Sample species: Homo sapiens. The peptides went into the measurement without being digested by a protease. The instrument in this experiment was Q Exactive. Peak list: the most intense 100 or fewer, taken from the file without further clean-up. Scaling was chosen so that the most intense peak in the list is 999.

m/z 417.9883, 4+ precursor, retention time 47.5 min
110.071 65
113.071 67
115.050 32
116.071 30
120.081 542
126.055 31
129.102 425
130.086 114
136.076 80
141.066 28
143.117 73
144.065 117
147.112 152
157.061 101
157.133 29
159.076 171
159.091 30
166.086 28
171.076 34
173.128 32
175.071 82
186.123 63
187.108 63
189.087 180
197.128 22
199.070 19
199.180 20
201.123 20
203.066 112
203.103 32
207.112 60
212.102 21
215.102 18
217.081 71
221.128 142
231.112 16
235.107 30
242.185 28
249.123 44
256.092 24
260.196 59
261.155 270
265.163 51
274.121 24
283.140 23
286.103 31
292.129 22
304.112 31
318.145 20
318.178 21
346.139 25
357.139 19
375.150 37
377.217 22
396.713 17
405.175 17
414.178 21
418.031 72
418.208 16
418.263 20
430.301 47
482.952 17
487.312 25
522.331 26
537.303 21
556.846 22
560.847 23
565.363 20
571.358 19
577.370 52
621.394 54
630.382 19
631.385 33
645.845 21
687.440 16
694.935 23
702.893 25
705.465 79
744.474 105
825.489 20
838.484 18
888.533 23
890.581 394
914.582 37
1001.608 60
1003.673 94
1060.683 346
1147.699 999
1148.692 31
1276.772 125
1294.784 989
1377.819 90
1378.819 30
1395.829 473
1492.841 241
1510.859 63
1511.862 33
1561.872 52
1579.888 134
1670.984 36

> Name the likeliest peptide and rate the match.
ASDTFSGIGKKFGLLK (prob. 99%)

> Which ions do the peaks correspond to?
y1 +K	147.112
y2 +L	260.196
y4 +GL	430.301
y5 +F	577.370
y6 +K	705.465
y8 +GK	890.581
y9 +I	1003.673
y10 +G	1060.683
y12 +FS	1294.784
y13 +T	1395.829
y14 +D	1510.859
b2 +AS	159.076
b4 +DT	375.150
y1-H2O	129.102
y1-NH3	130.086
y2-H2O	242.185
y10-NH3++	522.331
y12-H2O	1276.772
y13-H2O	1377.819
y14-H2O	1492.841
y15-H2O	1579.888
b2-H2O	141.066
b3-H2O	256.092
b4-H2O	357.139
int SD-CO	175.071
int GK	186.123
int DT-CO	189.087
int DT-H2O	199.070
int SD	203.066
int FS-CO	207.112
int DT	217.081
int TF-CO	221.128
int TF-H2O	231.112
int FS	235.107
int TF	249.123
int SDT-H2O	286.103
int FSG	292.129
int SDT	304.112
int FGL	318.178
imm. F	120.081
y13-H2O isotope	1378.819
y14 isotope	1511.862

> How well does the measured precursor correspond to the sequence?
The mass error is -0.3 ppm, as the calculated m/z is 417.9884.